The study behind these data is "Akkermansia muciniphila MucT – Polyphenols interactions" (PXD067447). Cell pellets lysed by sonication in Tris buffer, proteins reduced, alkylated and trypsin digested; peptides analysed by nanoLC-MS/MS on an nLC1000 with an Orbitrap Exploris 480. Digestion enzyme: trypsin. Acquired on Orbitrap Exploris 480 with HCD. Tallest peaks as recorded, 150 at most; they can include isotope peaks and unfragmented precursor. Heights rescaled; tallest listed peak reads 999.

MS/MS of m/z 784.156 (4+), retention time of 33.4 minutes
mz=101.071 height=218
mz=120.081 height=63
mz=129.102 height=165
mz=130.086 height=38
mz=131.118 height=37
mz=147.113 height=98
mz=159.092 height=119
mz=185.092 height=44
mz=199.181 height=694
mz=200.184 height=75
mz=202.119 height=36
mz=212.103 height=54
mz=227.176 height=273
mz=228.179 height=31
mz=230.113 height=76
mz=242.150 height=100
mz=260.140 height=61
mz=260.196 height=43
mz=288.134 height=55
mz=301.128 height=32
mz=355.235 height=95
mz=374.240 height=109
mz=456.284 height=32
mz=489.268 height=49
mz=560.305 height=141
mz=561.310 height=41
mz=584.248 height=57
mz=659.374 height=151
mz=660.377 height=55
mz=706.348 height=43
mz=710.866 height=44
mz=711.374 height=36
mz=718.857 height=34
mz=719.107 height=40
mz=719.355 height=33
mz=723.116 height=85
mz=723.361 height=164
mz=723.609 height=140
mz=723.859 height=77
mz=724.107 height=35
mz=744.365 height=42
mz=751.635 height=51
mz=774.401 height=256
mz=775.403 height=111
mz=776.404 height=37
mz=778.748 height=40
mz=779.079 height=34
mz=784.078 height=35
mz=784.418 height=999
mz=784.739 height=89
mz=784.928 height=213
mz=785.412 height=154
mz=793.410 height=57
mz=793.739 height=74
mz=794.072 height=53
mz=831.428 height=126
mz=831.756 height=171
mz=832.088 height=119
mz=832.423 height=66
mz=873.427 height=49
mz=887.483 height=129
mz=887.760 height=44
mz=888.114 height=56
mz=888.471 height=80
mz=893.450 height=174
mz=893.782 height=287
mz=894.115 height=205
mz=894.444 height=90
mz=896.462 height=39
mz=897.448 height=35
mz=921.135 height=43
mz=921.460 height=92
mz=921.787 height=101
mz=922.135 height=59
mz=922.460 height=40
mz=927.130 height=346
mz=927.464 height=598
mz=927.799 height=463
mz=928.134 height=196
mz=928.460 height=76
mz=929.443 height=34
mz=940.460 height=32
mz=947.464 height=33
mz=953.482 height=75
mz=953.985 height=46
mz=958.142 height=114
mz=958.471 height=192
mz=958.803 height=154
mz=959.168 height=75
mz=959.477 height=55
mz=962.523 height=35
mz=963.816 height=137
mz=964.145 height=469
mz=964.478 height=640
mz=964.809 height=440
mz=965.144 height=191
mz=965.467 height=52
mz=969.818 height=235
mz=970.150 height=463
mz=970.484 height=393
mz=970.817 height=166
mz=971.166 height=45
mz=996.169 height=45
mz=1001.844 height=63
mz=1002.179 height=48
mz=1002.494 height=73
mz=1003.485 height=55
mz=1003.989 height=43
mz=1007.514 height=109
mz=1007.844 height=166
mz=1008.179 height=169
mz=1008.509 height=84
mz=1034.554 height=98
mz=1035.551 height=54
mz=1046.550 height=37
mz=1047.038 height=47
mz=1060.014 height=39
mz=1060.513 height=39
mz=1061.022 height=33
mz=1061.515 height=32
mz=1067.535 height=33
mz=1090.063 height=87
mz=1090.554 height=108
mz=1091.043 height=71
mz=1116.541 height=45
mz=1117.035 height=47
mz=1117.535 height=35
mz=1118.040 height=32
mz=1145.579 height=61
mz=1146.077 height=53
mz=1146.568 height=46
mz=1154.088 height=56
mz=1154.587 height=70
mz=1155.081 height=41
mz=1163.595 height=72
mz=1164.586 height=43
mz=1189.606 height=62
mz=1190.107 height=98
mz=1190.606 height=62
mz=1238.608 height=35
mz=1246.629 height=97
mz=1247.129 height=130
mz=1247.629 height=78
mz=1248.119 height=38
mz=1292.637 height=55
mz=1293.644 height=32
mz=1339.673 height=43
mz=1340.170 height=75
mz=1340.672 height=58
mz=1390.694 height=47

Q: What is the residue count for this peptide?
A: Residues: 26.

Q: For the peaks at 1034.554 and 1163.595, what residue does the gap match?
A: gap=129.041; residue=glutamate (E); residue mass=129.043

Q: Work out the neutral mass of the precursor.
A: By the relation M = (m/z − 1.00728) × 4, M is 3132.595 Da.

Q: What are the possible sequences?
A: ILQTWNAQSWNKKDKEEFLDVADNLK (prob. 99%)

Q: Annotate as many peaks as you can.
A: 199.181 is a(2), 927.464 is y(23)³⁺ M+1, 970.150 is y(24)³⁺ M+1, 927.799 is y(23)³⁺ M+2, 970.484 is y(24)³⁺ M+2, 927.130 is y(23)³⁺, 893.782 is y(22)³⁺ M+1, 227.176 is b(2), 774.401 is y(7), 969.818 is y(24)³⁺, 101.071 is Imm-Q, 894.115 is y(22)³⁺ M+2, 928.134 is y(23)³⁺ M+3, 893.450 is y(22)³⁺, 831.756 is y(21)³⁺ M+1, 1008.179 is y(25)³⁺ M+2, 1007.844 is y(25)³⁺ M+1, 970.817 is y(24)³⁺ M+3, 129.102 is y(1)-H2O, 659.374 is y(6), 560.305 is y(5), 1247.129 is y(21)²⁺ M+1, 887.483 is y(8), 831.428 is y(21)³⁺, 832.088 is y(21)³⁺ M+2, 159.092 is Imm-W, 775.403 is y(7) M+1, 374.240 is y(3), 1007.514 is y(25)³⁺, 242.150 is internal-LQ, 1190.107 is y(20)²⁺ M+1, 147.113 is y(1), 1034.554 is y(9), 1246.629 is y(21)²⁺, 355.235 is b(3), 894.444 is y(22)³⁺ M+3, 1090.063 is y(18)²⁺, 1008.509 is y(25)³⁺ M+3, 1247.629 is y(21)²⁺ M+2, 230.113 is internal-QT, 200.184 is a(2) M+1, 1340.170 is y(22)²⁺ M+1, 793.739 is y(20)³⁺ M+1, 1163.595 is y(10), 1154.587 is y(19)²⁺ M+1, 832.423 is y(21)³⁺ M+3, 120.081 is Imm-F, 1189.606 is y(20)²⁺, 1190.606 is y(20)²⁺ M+2, 260.140 is internal-TW-CO, 1145.579 is y(10)-H2O, 1340.672 is y(22)²⁺ M+2, 793.410 is y(20)³⁺, 1154.088 is y(19)²⁺, 1292.637 is y(11), 288.134 is internal-TW, 660.377 is y(6) M+1, 212.103 is internal-QT-H2O, 1035.551 is y(9) M+1, 794.072 is y(20)³⁺ M+2, 489.268 is y(4), 710.866 is y(12)²⁺, 1339.673 is y(22)²⁺, 260.196 is y(2), 1155.081 is y(19)²⁺ M+2, 561.310 is y(5) M+1, 130.086 is y(1)-NH3, 776.404 is y(7) M+2, 1046.550 is y(17)²⁺, 711.374 is y(12)²⁺ M+1, 202.119 is internal-QT-CO, 456.284 is b(4), 1293.644 is y(11) M+1, 301.128 is internal-WN, 228.179 is b(2) M+1

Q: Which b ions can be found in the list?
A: b2, b3 and b4.